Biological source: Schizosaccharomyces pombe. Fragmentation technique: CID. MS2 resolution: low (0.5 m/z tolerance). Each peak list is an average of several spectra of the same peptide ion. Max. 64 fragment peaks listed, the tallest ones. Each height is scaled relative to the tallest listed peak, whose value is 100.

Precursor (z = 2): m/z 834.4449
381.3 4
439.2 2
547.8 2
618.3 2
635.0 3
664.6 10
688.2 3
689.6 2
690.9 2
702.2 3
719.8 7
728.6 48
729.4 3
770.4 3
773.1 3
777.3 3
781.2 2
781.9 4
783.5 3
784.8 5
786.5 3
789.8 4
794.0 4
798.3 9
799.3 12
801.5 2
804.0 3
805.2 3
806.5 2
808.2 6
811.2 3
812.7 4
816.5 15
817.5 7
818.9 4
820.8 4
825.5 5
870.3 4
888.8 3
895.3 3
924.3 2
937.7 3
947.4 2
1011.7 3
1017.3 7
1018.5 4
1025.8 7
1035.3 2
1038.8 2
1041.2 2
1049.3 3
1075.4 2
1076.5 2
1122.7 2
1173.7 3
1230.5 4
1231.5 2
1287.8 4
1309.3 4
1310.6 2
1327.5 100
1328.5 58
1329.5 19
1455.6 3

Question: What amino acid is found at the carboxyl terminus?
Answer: Lysine, i.e. K.

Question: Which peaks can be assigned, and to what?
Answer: y3 381.3, y7 870.3, y8 1017.3, y11 1230.5, y12 1327.5, y12²⁺ 664.6, y13 1455.6, y13²⁺ 728.6, b8 798.3, y12-NH3 1310.6, y11 isotope 1231.5, y12 isotope 1328.5

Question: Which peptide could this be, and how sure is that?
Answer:
- VLKPGGVFSC(cam)LEFSK: firm, 99%

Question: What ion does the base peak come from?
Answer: Peak at m/z 1327.5, assigned y12: the last 12 residues (PGGVFSCLEFSK), charge 1+.

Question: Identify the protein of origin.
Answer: 2-methoxy-6-polyprenyl-1,4-benzoquinol methylase, mitochondrial (coq5, P87230), residues 210 to 224.

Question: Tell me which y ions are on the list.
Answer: y3, y7, y8, y11, y12 and y13.